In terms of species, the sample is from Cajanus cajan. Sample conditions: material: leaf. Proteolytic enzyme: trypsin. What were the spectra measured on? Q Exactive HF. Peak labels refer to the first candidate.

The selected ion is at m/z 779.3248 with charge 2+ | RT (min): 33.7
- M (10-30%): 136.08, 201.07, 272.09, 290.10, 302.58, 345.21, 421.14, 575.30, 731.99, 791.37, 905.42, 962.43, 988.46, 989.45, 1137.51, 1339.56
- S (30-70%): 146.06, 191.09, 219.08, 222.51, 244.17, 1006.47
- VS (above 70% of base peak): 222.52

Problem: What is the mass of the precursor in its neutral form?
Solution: First m/z − 1.00728, then × 2: 1556.635 Da.

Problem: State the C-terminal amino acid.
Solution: Lysine, written K.

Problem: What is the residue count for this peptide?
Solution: Its length is 14 residues.

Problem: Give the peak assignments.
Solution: 244.17 [y2], 1006.47 [y9], 191.09 [a2], 219.08 [b2], 905.42 [y8], 345.21 [y3], 421.14 [b4], 290.10 [int. SSD], 575.30 [y5], 988.46 [y9-H2O], 1339.56 [y12], 201.07 [b2-H2O], 791.37 [y7], 1137.51 [y10], 989.45 [y9-NH3], 272.09 [int. SSD-H2O]

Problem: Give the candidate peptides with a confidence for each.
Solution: MSSDMTNTDTETPK [99%]

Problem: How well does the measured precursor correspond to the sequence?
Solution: Against the calculated m/z of 779.3240, the error is +1.0 ppm.

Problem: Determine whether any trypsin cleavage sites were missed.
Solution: Missed sites: 0.